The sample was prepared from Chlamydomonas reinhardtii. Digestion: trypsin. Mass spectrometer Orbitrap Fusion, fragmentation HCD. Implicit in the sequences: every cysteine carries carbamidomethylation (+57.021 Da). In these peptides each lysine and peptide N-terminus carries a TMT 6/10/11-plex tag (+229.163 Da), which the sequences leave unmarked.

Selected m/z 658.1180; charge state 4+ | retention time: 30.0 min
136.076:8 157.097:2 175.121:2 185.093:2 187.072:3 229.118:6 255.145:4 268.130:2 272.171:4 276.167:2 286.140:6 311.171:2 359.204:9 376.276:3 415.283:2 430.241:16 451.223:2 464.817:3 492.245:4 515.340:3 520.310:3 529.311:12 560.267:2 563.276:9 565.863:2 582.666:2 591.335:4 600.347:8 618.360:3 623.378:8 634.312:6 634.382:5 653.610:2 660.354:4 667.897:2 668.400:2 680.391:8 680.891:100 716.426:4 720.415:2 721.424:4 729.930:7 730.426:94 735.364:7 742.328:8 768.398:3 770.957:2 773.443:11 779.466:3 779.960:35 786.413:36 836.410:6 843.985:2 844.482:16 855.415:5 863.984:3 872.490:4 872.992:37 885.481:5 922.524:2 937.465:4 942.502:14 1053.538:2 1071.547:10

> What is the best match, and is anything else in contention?
KLEVTTDDVVEGVEGAVASPR [0.99]

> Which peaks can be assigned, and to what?
m/z 175.121: y1
m/z 272.171: y2
m/z 359.204: y3
m/z 430.241: y4
m/z 529.311: y5
m/z 600.347: y6
m/z 786.413: y8
m/z 885.481: y9
m/z 942.502: y10
m/z 1071.547: y11
m/z 415.283: b3²⁺
m/z 464.817: b4²⁺
m/z 515.340: b5²⁺
m/z 565.863: b6²⁺
m/z 623.378: b7²⁺
m/z 680.891: b8²⁺
m/z 730.426: b9²⁺
m/z 779.960: b10²⁺
m/z 844.482: b11²⁺
m/z 872.992: b12²⁺
m/z 922.524: b13²⁺
m/z 255.145: y2-NH3
m/z 768.398: y8-H2O
m/z 1053.538: y11-H2O
m/z 721.424: b9-H2O²⁺
m/z 770.957: b10-H2O²⁺
m/z 863.984: b12-H2O²⁺
m/z 653.610: p-H2O⁴⁺
m/z 157.097: internal GV
m/z 185.093: internal SP
m/z 187.072: internal EG
m/z 229.118: internal EV
m/z 268.130: internal VEG-H2O
m/z 286.140: internal VEG

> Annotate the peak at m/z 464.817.
m/z 464.817, ion b4²⁺, the first 4 residues (KLEV), charge 2+.